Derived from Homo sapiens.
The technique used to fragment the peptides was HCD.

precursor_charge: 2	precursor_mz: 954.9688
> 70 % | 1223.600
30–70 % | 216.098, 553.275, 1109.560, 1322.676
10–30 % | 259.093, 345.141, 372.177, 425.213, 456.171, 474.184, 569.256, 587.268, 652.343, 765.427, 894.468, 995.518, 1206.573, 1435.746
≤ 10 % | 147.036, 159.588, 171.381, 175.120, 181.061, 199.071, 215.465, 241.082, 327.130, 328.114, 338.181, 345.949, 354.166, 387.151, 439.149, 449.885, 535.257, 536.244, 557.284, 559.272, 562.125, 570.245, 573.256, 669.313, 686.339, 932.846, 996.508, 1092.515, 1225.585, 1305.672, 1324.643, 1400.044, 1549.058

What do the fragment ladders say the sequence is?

The precursor appears at m/z 954.9688 with charge 2+; its neutral mass is 1907.923 Da.

y series, read from the C-terminus, starting from water plus a proton (19.018):
y1 175.120: +156.102 = R
y2 338.181: +163.061 = Y
y3 425.213: +87.032 = S
y4 553.275: +128.062 = Q
y5 652.343: +99.068 = V
y6 765.427: +113.084 = L/I
y7 894.468: +129.041 = E
y8 995.518: +101.050 = T
y9 1109.560: +114.042 = N
y10 1223.600: +114.040 = N
y11 1322.676: +99.076 = V
y12 1435.746: +113.070 = L/I
Going from the last y ion to the whole peptide (MH+): 473.18 = an unassigned stretch

b series, read from the N-terminus, beginning at a proton (1.007):
b2 216.098: +215.091 = a mass that would fit N + T, or Q + S
b3 345.141: +129.043 = E
b4 474.184: +129.043 = E
b5 587.268: +113.084 = L/I
b6 686.339: +99.071 = V

Reading, N- to C-terminus: <215.091>EELVNNTELVQSYR (unresolved stretches are given as masses). L is written for L/I.

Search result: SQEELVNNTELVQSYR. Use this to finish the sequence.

- SQ: calculated 215.091, observed 215.091
Peptide mass: 1907.922 Da (calculated).

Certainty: confident
Ion assignments: 175.120 y1 | 338.181 y2 | 425.213 y3 | 553.275 y4 | 652.343 y5 | 765.427 y6 | 894.468 y7 | 995.518 y8 | 1109.560 y9 | 1223.600 y10 | 1322.676 y11 | 1435.746 y12 | 216.098 b2 | 345.141 b3 | 474.184 b4 | 587.268 b5 | 686.339 b6 | 535.257 y4-H2O | 536.244 y4-NH3 | 1206.573 y10-NH3 | 199.071 b2-NH3 | 327.130 b3-H2O | 328.114 b3-NH3 | 456.171 b4-H2O | 569.256 b5-H2O | 570.245 b5-NH3 | 669.313 b6-NH3 | 559.272 a5 | 241.082 int(EE-H2O) | 259.093 int(EE) | 354.166 int(EEL-H2O) | 372.177 int(EEL) | 387.151 int(QEE)